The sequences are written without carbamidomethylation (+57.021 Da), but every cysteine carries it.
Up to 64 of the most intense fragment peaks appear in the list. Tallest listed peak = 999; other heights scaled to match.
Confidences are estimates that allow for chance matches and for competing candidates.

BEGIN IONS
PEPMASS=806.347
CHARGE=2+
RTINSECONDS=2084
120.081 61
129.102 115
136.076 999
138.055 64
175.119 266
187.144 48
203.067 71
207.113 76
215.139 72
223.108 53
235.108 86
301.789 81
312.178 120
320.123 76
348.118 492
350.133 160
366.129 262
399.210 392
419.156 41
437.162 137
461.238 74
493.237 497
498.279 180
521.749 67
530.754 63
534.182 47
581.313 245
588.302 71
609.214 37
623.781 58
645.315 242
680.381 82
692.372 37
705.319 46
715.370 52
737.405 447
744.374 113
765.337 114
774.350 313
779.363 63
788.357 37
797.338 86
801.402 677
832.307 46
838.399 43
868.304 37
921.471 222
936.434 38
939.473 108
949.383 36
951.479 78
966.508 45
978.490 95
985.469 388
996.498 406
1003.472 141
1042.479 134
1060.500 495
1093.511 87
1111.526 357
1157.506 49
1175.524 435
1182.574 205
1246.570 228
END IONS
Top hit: DSYADGW[Oxidation]GVM[Oxidation]VSHR
Confidence: strong, 90%
Elemental formula: C68H98N20O24S
Share of listed intensity explained: 83%
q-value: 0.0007
Protein match: Enolase (SMACR_00379, A0A8S8ZQ61)
Order not shown by the fragments: D1-S2
Ion assignments: Y immonium at 136.08, y1 at 175.12, b2 at 203.07, internal YA-CO at 207.11, internal YA at 235.11, y2 at 312.18, b3-H2O at 348.12, internal YAD at 350.13, b3 at 366.13, y3 at 399.21, b4-H2O at 419.16, b4 at 437.16, y8-H2O^2 at 493.24, y4 at 498.28, y9-H2O^2 at 521.75, y9^2 at 530.75, b5-H2O at 534.18, y5-CH4SO at 581.31, b6 at 609.21, y11^2 at 623.78, y5 at 645.32, y6-CH4SO at 680.38, y12^2 at 705.32, y7-CH4SO at 737.41, y6 at 744.37, precursor-CH4SO^2 at 774.35, precursor-H2O^2 at 797.34, y7 at 801.40, b8 at 868.30, y8-CH4SO at 939.47, y8-H2O at 985.47, y9-CH4SO at 996.50, y8 at 1003.47, y9-H2O at 1042.48, y9 at 1060.50, y10-CH4SO at 1111.53, y10-H2O at 1157.51, y10 at 1175.52, y11 at 1246.57

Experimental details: The biological material was derived from Sordaria macrospora. Sample details: strain: R19027 (wild type); genotype: wild type; genome: PRJNA391581; material: mycelium; time: 7 days; medium: BMM liquid medium; method: trypsin digestion, pH 8. The proteins underwent trypsin digestion.